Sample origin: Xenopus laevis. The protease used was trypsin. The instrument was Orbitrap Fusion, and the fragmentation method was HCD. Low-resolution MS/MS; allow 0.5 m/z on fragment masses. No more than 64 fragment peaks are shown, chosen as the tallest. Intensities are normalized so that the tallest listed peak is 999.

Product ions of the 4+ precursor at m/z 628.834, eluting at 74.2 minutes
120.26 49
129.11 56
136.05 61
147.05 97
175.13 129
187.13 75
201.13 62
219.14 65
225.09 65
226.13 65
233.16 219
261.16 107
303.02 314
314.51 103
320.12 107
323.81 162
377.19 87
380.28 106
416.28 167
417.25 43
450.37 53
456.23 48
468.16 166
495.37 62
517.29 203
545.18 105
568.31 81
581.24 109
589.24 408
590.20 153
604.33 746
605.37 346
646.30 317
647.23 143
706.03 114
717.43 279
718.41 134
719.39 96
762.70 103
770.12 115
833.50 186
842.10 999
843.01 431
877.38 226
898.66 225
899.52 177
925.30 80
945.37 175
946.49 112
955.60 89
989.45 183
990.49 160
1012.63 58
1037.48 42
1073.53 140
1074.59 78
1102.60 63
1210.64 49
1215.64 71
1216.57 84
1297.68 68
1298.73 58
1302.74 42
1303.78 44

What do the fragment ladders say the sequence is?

With m/z 628.834 and charge 4+, the precursor has a neutral mass of 2511.307 Da.

y series, reading in from the C-terminus, initial value water plus a proton (19.018):
y1 175.13: +156.11 = R
y2 303.02: +127.89 = K/Q
y3 416.28: +113.26 = L/I
y4 517.29: +101.01 = T
y5 604.33: +87.04 = S
y6 717.43: +113.10 = L/I
y? 1073.53: +356.10 = residues not identified by this step
y? 1210.64: +137.11 = H
y? 1297.68: +87.04 = S
Subtract the last y ion from the whole peptide (MH+): 1214.63 = residues not identified by this step

The b series is read from the N-terminus and starts from a proton (1.007):
b2 320.12: +319.11 = possibly R + Y (order not shown)
b3 417.25: +97.13 = P
b4 545.18: +127.93 = K/Q
b5 646.30: +101.12 = T
b? 989.45: +343.15 = residues not identified by this step
b? 1102.60: +113.15 = L/I
b? 1215.64: +113.04 = L/I
b? 1302.74: +87.10 = S

Combined: [gap 319.11]P(K/Q)T[gap 343.15]LLSH[gap 356.10]LSTL(K/Q)R. These steps give only the mass of each gap. Mass does not tell L from I, so L stands for either.

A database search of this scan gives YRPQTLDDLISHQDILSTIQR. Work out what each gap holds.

- YR: calculated 319.164, observed 319.11
- LDD: calculated 343.138, observed 343.15
- QDI: calculated 356.170, observed 356.10
The peptide's calculated mass is 2511.308 Da.

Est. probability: 0.99
Ion assignments:
175.13 y1
303.02 y2
416.28 y3
517.29 y4
604.33 y5
717.43 y6
1073.53 y9
1210.64 y10
1297.68 y11
706.03 y12++
762.70 y13++
877.38 y15++
320.12 b2
417.25 b3
545.18 b4
646.30 b5
323.81 b5++
380.28 b6++
989.45 b8
495.37 b8++
1102.60 b9
1215.64 b10
1302.74 b11
842.10 b14++
898.66 b15++
605.37 y5 M+1
647.23 b5 M+1
718.41 y6 M+1
1298.73 y11 M+1